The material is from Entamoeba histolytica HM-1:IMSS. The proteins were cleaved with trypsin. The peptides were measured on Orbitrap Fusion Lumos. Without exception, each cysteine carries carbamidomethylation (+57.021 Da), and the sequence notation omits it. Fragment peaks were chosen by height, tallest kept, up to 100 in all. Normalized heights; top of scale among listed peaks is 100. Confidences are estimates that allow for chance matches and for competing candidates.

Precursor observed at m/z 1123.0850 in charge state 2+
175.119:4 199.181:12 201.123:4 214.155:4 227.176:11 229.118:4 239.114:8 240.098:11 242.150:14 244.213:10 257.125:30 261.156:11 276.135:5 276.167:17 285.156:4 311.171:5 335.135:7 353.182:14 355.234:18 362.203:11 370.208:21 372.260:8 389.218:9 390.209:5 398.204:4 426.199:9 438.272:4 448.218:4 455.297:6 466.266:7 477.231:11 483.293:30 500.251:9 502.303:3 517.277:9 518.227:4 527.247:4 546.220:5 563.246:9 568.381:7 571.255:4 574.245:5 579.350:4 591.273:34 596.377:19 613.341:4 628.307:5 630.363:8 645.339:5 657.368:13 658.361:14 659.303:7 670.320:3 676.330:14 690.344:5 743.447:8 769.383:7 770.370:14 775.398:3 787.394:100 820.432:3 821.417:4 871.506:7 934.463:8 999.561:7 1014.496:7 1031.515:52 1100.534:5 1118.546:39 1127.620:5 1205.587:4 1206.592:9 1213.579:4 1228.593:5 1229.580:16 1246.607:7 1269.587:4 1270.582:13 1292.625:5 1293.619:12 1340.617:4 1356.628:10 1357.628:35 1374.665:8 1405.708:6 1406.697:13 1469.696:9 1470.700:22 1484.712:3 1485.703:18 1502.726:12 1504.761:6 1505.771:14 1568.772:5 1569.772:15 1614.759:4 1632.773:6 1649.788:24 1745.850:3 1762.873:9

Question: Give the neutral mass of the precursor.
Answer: The neutral mass is 2244.155 Da, from (m/z − 1.00728) × 2.

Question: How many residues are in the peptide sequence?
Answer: It has 19 residues.

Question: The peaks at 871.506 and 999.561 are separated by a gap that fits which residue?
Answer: The match is glutamine (Q): gap 128.055, residue mass 128.059.

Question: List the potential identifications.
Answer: ILQQLFQQQSPFPVNDTNK
Chance of being right: 99%
Next best: none

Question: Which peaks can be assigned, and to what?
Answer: y2+ 261.156, y3+ 362.203, y4+ 477.231, y5+ 591.273, y6+ 690.344, y7+ 787.394, y8+ 934.463, y9+ 1031.515, y10+ 1118.546, y11+ 1246.607, y12+ 1374.665, y13+ 1502.726, y14+ 1649.788, y15+ 1762.873, b2+ 227.176, b3+ 355.234, b4+ 483.293, b5+ 596.377, b6+ 743.447, b7+ 871.506, b8+ 999.561, b9+ 1127.620, y5-NH3+ 574.245, y7-H2O+ 769.383, y7-NH3+ 770.370, y9-NH3+ 1014.496, y10-H2O+ 1100.534, y11-H2O+ 1228.593, y11-NH3+ 1229.580, y12-NH3+ 1357.628, y13-H2O+ 1484.712, y13-NH3+ 1485.703, y14-NH3+ 1632.773, y15-NH3+ 1745.850, b4-NH3+ 466.266, b5-NH3+ 579.350, a2+ 199.181, a4+ 455.297, a5+ 568.381, int(LQ-CO) 214.155, int(LQ) 242.150, int(QQ) 257.125, int(FQ) 276.135, int(PVN) 311.171, int(LQQ) 370.208, int(QLF) 389.218, int(PVND) 426.199, int(QQLF) 517.277, int(PVNDT) 527.247, int(PFPVND) 670.320
Further peaks fit a co-eluting peptide: DLYGNIVLSGGTSM(+15.99)YPGINTR (2+), giving y1+ 175.119, b2+ 229.118, y2+ 276.167, y3+ 390.209, b5+ 563.246, y6+ 657.368, b6+ 676.330, b7+ 775.398, y7+ 820.432, y12+ 1269.587, y13+ 1356.628, y14+ 1469.696, y15+ 1568.772